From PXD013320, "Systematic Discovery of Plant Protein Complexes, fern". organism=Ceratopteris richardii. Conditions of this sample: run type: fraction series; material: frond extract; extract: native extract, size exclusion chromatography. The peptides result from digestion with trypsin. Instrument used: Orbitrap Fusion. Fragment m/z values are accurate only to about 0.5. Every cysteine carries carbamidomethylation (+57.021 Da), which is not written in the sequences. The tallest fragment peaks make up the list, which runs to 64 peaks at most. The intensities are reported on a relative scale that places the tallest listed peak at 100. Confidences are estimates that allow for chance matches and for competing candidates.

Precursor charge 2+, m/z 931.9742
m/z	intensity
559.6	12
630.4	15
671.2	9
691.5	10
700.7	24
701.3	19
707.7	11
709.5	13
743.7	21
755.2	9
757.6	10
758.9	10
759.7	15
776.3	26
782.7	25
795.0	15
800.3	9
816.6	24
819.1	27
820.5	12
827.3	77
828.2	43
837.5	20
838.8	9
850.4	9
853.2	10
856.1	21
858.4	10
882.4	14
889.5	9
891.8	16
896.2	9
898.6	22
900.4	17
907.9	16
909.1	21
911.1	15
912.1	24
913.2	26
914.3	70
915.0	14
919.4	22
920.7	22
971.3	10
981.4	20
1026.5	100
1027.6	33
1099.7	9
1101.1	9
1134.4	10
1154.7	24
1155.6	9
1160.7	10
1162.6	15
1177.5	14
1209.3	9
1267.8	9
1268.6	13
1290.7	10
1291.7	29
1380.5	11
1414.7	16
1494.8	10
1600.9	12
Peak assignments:
630.4 → y6
701.3 → y7 +A
1026.5 → y10 +PLD
1154.7 → y11 +Q
1267.8 → y12 +L
1414.7 → y13 +M(+15.99)
757.6 → y14²⁺ +V
1600.9 → y15 +S
882.4 → y16²⁺ +Y
709.5 → b6
837.5 → b7 +Q
1162.6 → b10 +PLD
820.5 → b7-NH3
1027.6 → y10 M+1
1155.6 → y11 M+1
Top candidate: VYSVM(+15.99)LQPLDAAGAQQR (99%)
Mods: oxidation on M5
Elemental formula: C80H131N23O26S
Calculated monoisotopic mass: 1861.9356 Da
Intensity explained: 26%
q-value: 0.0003
Species: Ceratopteris richardii
Observed mass: 1861.934 Da
Order not shown by the fragments: P8-D10, A12-R17